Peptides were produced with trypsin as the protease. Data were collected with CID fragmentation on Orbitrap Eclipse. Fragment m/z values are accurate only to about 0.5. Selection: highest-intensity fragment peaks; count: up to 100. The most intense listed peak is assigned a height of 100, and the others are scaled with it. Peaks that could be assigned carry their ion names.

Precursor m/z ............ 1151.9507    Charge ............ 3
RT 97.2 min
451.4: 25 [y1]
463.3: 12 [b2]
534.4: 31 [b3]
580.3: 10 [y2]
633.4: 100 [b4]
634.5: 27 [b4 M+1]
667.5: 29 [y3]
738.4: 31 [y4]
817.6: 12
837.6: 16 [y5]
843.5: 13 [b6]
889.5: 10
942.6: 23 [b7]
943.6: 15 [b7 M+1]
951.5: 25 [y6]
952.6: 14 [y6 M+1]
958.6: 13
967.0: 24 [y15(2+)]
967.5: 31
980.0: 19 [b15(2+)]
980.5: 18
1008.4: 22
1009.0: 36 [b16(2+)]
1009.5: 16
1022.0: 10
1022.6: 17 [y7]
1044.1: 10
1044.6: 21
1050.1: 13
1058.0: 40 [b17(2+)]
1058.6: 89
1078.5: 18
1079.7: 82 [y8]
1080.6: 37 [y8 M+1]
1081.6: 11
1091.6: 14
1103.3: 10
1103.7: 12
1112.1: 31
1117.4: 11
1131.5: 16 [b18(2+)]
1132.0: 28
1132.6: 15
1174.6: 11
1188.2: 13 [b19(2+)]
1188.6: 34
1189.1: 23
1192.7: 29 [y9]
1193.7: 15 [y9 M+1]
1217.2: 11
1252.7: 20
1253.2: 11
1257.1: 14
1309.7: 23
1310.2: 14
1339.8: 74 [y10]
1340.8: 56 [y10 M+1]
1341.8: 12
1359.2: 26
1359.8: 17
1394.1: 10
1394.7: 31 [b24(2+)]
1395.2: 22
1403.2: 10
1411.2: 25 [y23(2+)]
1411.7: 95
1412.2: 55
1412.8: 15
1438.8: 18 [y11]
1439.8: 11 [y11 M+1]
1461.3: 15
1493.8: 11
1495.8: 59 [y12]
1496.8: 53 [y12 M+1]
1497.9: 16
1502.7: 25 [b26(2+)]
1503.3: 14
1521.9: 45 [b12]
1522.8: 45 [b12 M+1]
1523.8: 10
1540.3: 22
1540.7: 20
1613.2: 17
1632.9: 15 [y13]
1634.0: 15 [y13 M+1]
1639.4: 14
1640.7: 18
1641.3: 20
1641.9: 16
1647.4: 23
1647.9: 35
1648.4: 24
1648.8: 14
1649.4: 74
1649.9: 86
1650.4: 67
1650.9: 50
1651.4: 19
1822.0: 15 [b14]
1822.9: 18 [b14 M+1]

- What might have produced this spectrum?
  (+304.21)-ASAVPLVTESFDWNHGVFLGANVASEK(+304.21)
Chance of being right: 99%

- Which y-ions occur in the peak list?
  y1, y2, y3, y4, y5, y6, y7, y8, y9, y10, y11, y12, y13, y15 and y23.

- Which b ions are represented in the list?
  b2, b3, b4, b6, b7, b12, b14, b15, b16, b17, b18, b19, b24 and b26.